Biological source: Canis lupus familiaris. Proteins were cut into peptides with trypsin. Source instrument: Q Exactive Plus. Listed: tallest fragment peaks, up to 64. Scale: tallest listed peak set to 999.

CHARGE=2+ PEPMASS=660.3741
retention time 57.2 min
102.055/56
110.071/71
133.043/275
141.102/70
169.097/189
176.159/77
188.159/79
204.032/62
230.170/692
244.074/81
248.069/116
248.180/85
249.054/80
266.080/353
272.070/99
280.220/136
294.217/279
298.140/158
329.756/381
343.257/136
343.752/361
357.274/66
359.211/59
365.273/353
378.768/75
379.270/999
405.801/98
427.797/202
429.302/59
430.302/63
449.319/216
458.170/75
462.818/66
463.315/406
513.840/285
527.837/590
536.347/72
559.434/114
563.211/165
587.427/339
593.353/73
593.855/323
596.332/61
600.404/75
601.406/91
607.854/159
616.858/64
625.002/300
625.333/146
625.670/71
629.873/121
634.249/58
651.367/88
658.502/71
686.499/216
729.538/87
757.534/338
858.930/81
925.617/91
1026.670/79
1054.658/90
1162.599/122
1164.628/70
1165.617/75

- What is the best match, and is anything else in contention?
  (tmt)-K(tmt)VAPAEC(cam)S [99%]

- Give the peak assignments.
  102.055	Imm-E
133.043	Imm-C(cam)
230.170	tag ion
248.069	y2-H2O
266.080	y2
298.140	int(PAE)
427.797	b4(2+)
458.170	int(PAEC(cam))
463.315	b5(2+)
527.837	b6(2+)
559.434	a1
563.211	y5
587.427	b1
607.854	b7(2+)
634.249	y6
651.367	p-H2O(2+)
658.502	a2
686.499	b2
729.538	a3
757.534	b3
925.617	b5
1026.670	a6
1054.658	b6

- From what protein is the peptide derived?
  Ig-like domain-containing protein (A0A8C0SZ77), residues 307 to 314 (not unique: other genes encoding it, 13).